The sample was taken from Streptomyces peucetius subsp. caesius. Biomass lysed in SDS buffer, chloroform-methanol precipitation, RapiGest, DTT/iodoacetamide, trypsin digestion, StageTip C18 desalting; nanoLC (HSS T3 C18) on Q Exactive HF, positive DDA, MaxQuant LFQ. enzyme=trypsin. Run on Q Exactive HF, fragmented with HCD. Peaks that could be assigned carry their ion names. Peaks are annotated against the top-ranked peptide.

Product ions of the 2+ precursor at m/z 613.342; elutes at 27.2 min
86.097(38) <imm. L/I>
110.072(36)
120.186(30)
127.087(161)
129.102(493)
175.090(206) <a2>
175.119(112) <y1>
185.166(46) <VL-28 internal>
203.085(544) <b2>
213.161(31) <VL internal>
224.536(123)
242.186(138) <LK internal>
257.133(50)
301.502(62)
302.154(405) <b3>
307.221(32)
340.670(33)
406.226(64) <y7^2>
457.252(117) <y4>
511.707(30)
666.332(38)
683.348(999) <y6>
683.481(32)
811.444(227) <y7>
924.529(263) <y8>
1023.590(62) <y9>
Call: AMVLKPENPAR
Match confidence: 99%
Competing matches: none found
Theoretical neutral mass: 1224.6649 Da | Intensity explained: 74% | Bonds covered: 6 of 10 | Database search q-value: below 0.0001 | Measured neutral mass: 1224.669 Da